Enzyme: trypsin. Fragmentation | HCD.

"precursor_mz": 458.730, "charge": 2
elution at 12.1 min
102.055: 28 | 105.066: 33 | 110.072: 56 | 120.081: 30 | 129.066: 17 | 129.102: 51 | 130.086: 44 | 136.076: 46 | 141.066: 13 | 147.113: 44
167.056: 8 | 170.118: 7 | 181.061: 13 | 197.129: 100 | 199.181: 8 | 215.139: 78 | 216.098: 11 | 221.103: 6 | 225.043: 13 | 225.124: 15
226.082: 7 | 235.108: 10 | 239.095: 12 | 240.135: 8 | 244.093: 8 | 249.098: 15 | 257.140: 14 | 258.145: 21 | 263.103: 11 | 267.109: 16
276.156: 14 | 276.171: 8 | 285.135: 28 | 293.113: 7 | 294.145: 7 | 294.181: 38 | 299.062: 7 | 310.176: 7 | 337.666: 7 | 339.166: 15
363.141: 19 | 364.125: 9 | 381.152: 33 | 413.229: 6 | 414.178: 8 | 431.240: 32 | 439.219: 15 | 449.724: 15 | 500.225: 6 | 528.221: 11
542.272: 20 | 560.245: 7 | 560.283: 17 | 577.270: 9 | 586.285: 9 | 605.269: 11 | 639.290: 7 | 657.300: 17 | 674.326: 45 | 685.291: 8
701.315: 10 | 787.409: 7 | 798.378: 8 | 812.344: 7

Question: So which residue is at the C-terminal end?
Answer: The residue is lysine (K).

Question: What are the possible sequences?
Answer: ELNEHFK 0.99

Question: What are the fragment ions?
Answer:
102.055: a1
110.072: imm. H
120.081: imm. F
129.102: y1-H2O
130.086: y1-NH3
147.113: y1
215.139: a2
216.098: NE-CO internal
225.124: b2-H2O
226.082: NE-H2O internal
244.093: NE internal
249.098: EH-H2O internal
257.140: HF-CO internal
267.109: EH internal
276.171: y2-H2O
285.135: HF internal
294.181: y2
337.666: y5++
339.166: b3-H2O
363.141: NEH-H2O internal
381.152: NEH internal
413.229: y3-H2O
414.178: EHF internal
431.240: y3
449.724: parent-H2O++
528.221: NEHF internal
542.272: y4-H2O
560.283: y4
605.269: b5-H2O
657.300: y5-NH3
674.326: y5
787.409: y6